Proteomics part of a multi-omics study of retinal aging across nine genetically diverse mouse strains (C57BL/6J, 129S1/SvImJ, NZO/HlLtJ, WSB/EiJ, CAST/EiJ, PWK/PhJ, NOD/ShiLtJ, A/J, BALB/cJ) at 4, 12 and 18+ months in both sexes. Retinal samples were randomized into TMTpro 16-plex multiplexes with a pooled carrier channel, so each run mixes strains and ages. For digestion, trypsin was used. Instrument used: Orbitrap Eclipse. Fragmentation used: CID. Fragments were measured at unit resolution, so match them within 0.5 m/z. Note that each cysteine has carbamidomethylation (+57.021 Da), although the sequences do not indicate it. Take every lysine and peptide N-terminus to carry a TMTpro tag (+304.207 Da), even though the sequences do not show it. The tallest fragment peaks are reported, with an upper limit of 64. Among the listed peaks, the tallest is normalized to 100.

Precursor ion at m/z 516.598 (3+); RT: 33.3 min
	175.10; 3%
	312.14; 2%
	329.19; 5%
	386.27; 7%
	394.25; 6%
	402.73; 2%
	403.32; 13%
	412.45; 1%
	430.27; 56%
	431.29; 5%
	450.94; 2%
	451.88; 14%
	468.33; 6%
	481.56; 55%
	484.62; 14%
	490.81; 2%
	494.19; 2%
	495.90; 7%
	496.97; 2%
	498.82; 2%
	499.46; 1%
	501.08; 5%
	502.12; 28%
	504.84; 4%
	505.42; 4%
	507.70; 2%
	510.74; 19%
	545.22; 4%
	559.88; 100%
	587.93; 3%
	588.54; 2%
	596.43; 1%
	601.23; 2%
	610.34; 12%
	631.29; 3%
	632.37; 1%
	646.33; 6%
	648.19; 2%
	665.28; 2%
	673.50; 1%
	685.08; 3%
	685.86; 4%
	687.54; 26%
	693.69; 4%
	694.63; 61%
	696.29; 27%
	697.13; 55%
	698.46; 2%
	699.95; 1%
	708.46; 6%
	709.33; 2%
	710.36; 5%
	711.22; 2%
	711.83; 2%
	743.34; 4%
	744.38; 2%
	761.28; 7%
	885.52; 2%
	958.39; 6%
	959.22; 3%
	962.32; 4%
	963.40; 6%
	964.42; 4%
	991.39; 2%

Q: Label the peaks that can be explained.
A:
m/z 175.10: y1
m/z 312.14: y3-NH3
m/z 329.19: y3
m/z 394.25: b3++
m/z 430.27: y4
m/z 431.29: y4 13C
m/z 451.88: b4++
m/z 468.33: b1
m/z 502.12: b5++
m/z 510.74: precursor-H2O+++
m/z 545.22: y5
m/z 559.88: b6++
m/z 610.34: b7++
m/z 631.29: b2
m/z 632.37: b2 13C
m/z 646.33: y6
m/z 687.54: b9++
m/z 743.34: y7-H2O
m/z 744.38: y7-H2O 13C
m/z 761.28: y7
m/z 885.52: b4-NH3

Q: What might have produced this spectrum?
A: YYRDTDTPGR
Chance of being right: 99%